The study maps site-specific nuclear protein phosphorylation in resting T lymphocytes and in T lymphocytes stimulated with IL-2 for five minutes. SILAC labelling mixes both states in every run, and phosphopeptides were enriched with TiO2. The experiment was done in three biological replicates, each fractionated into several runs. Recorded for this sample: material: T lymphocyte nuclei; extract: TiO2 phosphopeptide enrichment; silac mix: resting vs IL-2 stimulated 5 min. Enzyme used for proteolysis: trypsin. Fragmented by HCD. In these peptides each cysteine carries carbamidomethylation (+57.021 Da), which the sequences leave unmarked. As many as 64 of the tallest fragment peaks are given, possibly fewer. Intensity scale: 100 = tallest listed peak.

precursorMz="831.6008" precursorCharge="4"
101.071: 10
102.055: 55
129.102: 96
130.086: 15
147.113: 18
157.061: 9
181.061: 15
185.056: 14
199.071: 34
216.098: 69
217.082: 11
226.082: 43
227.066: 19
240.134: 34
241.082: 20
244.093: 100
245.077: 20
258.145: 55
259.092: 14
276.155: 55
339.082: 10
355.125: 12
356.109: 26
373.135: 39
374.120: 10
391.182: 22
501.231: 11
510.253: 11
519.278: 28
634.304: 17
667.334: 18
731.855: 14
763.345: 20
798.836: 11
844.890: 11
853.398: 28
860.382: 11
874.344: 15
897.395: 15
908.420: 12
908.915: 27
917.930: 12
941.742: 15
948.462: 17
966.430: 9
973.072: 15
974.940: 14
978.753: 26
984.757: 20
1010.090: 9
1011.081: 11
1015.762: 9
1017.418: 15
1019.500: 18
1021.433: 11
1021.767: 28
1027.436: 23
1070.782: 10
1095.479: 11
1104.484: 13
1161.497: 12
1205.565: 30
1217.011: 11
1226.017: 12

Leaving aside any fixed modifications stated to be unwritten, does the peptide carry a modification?
No, none.

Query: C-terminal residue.
Lysine, i.e. K.

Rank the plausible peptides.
{"NEEEDQKEDEEDQNEEKGEAGKEDKDEK": "99%"}

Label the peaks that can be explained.
147.113 y_1+; 276.155 y_2+; 391.182 y_3+; 519.278 y_4+; 634.304 y_5+; 763.345 y_6+; 948.462 y_8+; 1019.500 y_9+; 510.253 y_9++; 1205.565 y_11+; 667.334 y_12++; 731.855 y_13++; 853.398 y_15++; 974.940 y_17++; 1161.497 y_20++; 1226.017 y_21++; 860.382 y_22+++; 1027.436 y_26+++; 244.093 b_2+; 373.135 b_3+; 129.102 y_1-H2O+; 130.086 y_1-NH3+; 258.145 y_2-H2O+; 844.890 y_15-NH3++; 908.420 y_16-H2O++; 908.915 y_16-NH3++; 966.430 y_17-NH3++; 1095.479 y_19-NH3++; 1217.011 y_21-H2O++; 226.082 b_2-H2O+; 227.066 b_2-NH3+; 355.125 b_3-H2O+; 356.109 b_3-NH3+; 216.098 a_2+; 217.082 internal ED-CO; 241.082 internal EE-H2O; 245.077 internal ED; 259.092 internal EE; 374.120 internal EED; 501.231 internal EDQK; 101.071 imm(Q); 102.055 imm(E)